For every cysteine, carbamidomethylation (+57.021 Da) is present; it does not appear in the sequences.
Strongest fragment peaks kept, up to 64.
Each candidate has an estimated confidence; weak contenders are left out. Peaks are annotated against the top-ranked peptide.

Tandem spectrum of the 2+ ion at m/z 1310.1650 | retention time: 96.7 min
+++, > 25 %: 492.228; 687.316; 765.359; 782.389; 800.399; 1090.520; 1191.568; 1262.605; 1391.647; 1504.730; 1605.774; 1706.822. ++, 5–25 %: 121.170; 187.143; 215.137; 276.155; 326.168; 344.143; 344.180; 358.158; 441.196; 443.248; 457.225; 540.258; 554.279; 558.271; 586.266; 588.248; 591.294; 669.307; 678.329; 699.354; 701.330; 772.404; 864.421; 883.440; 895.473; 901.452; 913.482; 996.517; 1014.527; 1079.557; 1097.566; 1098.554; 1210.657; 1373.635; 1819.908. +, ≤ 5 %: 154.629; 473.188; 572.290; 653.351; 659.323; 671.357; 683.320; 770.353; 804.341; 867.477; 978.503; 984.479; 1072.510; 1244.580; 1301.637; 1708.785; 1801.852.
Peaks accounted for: 276.155 y2+ +EK, 492.228 y4+ +SE, 591.294 y5+ +V, 678.329 y6+ +S, 765.359 y7+ +S, 864.421 y8+ +V, 1090.520 y10+ +PE, 1191.568 y11+ +T, 1262.605 y12+ +A, 1391.647 y13+ +E, 1504.730 y14+ +I, 1605.774 y15+ +T, 1706.822 y16+ +T, 1819.908 y17+ +L, 215.137 b2+ +TL, 344.180 b3+ +E, 443.248 b4+ +V, 558.271 b5+ +D, 687.316 b6+ +E, 800.399 b7+ +I, 913.482 b8+ +L, 1014.527 b9+ +T, 1072.510 y10-H2O+, 1373.635 y13-H2O+, 901.452 y17-H2O++, 326.168 b3-H2O+, 540.258 b5-H2O+, 669.307 b6-H2O+, 782.389 b7-H2O+, 895.473 b8-H2O+, 996.517 b9-H2O+, 1097.566 b10-H2O+, 1210.657 b11-H2O+, 187.143 a2+, 659.323 a6+, 772.404 a7+, 1301.637 parent-NH3++, 344.143 internal-EVD, 358.158 internal-DEI, 457.225 internal-LEVD, 473.188 internal-EVDE
Possible identities:
  TLEVDEILTTIEATPEVSSVSEEK, very strong, 99%
Chemical formula: C112H187N25O46 | Precursor error: +3.5 ppm | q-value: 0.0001 | Taxon: Marchantia polymorpha | Order taken from the database: T1-L2, P15-E16, S21-E22, E23-K24

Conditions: Sample source (organism): Marchantia polymorpha. Experimental condition: run type: fraction series; material: thallus with rhizoids; pooled conditions: Tak-1, Tak-2, Mpfer-1, Mpmri-1; extract: strong cation exchange fractionation; fraction: SCX fraction 5. Proteolytic enzyme: trypsin. Instrument and fragmentation method: Q Exactive Plus, HCD.